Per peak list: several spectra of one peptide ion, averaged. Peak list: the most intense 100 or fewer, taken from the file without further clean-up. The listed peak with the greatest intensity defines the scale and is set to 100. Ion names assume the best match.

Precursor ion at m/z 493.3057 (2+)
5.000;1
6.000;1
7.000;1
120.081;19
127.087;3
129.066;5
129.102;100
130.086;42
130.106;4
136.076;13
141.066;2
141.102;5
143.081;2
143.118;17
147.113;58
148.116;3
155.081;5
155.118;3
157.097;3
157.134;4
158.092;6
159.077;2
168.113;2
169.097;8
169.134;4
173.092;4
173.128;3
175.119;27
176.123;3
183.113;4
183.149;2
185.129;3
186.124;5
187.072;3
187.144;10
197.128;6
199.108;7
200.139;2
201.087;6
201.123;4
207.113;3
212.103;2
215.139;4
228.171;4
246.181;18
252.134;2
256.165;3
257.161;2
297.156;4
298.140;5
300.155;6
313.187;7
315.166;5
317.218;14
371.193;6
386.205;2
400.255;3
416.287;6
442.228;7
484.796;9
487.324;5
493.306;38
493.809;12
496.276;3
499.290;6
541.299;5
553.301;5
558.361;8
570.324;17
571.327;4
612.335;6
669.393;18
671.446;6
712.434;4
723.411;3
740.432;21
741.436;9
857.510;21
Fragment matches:
- y1 +K, 147.113
- y2 +V, 246.181
- y3 +A, 317.218
- y4 +V, 416.287
- y5 +A, 487.324
- y6 +A, 558.361
- y7 +L, 671.446
- y9 +GE, 857.510
- b2 +KG, 186.124
- b3 +E, 315.166
- b5 +LA, 499.290
- b6 +A, 570.324
- b7 +V, 669.393
- b8 +A, 740.432
- y1-H2O, 129.102
- y1-NH3, 130.086
- y2-H2O, 228.171
- b2-H2O, 168.113
- b2-NH3, 169.097
- b3-H2O, 297.156
- b3-NH3, 298.140
- b6-NH3, 553.301
- b8-NH3, 723.411
- a8, 712.434
- precursor-NH3(2+), 484.796
- precursor(2+), 493.306
- internal AA, 143.081
- internal LA-CO, 157.134
- internal GE-CO, 159.077
- internal LA, 185.129
- internal GE, 187.072
- internal LAA, 256.165
- internal GEL, 300.155
- internal AAVA, 313.187
- internal GELA, 371.193
- y1-H2O isotope, 130.106
- y1 isotope, 148.116
- precursor(2+) isotope, 493.809
- b6 isotope, 571.327
- b8 isotope, 741.436
Best hit: KGELAAVAVK
Assignment confidence: 99%
Runners-up: none
Modifications: none | Elemental formula: C44H80N12O13 | Share of listed intensity explained: 71% | Backbone bonds with an ion: 9 of 9 | Order taken from the database: none

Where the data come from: The specimen is from Escherichia coli. Fragmentation: HCD.